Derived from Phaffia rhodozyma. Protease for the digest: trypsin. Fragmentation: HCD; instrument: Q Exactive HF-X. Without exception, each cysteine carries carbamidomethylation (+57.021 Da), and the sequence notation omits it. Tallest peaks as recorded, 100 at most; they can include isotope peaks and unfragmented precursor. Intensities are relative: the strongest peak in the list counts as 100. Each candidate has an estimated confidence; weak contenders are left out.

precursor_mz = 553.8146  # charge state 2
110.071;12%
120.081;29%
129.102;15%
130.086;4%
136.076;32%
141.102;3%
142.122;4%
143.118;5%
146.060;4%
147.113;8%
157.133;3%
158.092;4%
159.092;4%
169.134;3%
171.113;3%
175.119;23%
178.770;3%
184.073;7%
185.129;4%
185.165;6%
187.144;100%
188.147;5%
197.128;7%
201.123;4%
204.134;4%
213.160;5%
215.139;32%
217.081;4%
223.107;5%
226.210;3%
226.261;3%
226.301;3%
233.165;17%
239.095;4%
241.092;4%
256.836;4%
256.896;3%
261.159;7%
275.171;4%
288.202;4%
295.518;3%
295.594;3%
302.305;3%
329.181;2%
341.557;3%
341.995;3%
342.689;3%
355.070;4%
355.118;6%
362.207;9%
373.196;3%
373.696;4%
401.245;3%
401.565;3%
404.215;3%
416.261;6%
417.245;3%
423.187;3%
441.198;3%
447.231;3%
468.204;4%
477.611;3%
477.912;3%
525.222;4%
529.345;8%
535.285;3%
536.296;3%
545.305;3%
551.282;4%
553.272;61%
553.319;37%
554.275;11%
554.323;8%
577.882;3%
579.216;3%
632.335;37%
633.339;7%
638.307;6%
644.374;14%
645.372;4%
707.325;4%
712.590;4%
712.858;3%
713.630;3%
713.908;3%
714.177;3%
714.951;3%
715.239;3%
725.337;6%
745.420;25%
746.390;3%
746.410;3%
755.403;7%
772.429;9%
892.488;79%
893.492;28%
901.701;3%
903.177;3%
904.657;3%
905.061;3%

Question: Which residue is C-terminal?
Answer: It is arginine (R).

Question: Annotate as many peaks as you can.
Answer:
- 187.144: a2
- 892.488: y7
- 632.335: y5
- 215.139: b2
- 120.081: F immonium
- 893.492: y7 M+1
- 745.420: y6
- 175.119: y1
- 233.165: int. IF-CO
- 362.207: b3
- 261.159: int. IF
- 633.339: y5 M+1
- 197.128: b2-H2O
- 188.147: a2 M+1
- 201.123: int. LS
- 158.092: y1-NH3
- 417.245: y3
- 545.305: y4
- 329.181: int. LSQ

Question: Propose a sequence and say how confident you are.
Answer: TIFLSQIER
ID confidence: confident

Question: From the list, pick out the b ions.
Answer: b2 and b3.

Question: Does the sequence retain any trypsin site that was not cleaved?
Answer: No missed cleavages.

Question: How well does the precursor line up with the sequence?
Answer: The calculated value is m/z 553.8139, and the resulting error is +1.3 ppm.

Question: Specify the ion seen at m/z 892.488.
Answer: m/z 892.488 is labelled y7, which refers to the last 7 residues (FLSQIER), charge 1+.